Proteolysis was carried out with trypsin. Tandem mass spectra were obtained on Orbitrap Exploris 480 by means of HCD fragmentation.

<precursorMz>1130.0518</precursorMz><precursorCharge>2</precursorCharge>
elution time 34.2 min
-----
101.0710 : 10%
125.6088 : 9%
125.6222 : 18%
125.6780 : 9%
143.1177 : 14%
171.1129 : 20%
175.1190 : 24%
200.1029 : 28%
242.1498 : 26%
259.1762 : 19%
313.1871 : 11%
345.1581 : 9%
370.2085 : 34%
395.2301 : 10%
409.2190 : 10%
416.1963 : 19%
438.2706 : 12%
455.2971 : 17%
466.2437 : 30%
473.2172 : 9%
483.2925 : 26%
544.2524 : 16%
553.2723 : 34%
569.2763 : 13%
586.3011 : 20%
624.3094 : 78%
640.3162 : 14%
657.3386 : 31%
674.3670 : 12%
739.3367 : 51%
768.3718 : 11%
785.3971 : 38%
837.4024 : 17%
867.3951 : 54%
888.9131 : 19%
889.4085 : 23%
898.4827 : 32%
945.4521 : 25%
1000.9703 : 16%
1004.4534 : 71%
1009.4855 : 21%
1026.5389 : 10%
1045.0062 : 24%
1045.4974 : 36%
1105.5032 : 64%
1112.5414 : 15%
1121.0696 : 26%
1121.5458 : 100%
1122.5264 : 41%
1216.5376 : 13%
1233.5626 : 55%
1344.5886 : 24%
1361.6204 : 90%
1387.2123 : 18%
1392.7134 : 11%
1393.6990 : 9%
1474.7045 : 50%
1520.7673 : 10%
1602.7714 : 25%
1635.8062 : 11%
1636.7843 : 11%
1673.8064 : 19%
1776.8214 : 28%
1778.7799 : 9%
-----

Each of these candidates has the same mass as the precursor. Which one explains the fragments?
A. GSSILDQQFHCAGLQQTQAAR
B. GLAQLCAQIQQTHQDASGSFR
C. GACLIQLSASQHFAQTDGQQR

Option: B; peptide: GLAQLCAQIQQTHQDASGSFR. How many b and y ions match? 4 for A, 32 for B and 5 for C.

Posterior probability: 99%
Matched peaks: p-17^2 at 1121.5458 | y12 at 1361.6204 | y6 at 624.3094 | y9 at 1004.4534 | y10 at 1105.5032 | y11 at 1233.5626 | y8 at 867.3951 | y7 at 739.3367 | y13 at 1474.7045 | b8 at 785.3971 | y5 at 553.2723 | b4 at 370.2085 | b9 at 898.4827 | b7 at 657.3386 | y4 at 466.2437 | internal AQ at 200.1029 | y16 at 1776.8214 | b5 at 483.2925 | b3 at 242.1498 | y14 at 1602.7714 | y17^2 at 945.4521 | y19^2 at 1045.0062 | y1 at 175.1190 | y12-17 at 1344.5886 | y16^2 13C at 889.4085 | y18^2 at 1009.4855 | b2 at 171.1129 | b6 at 586.3011 | y15 at 1673.8064 | internal AQLC at 416.1963 | y16^2 at 888.9131 | y15^2 at 837.4024 | a5 at 455.2971 | y10-18^2 at 544.2524 | y18-17^2 at 1000.9703 | a2 at 143.1177 | b7-17 at 640.3162 | y11-17 at 1216.5376 | b6-17 at 569.2763 | b15 at 1635.8062 | b8-17 at 768.3718 | internal LAQ at 313.1871 | b13 at 1392.7134 | Q immonium at 101.0710 | y3 at 409.2190 | b10 at 1026.5389 | b14 at 1520.7673 | internal QLC at 345.1581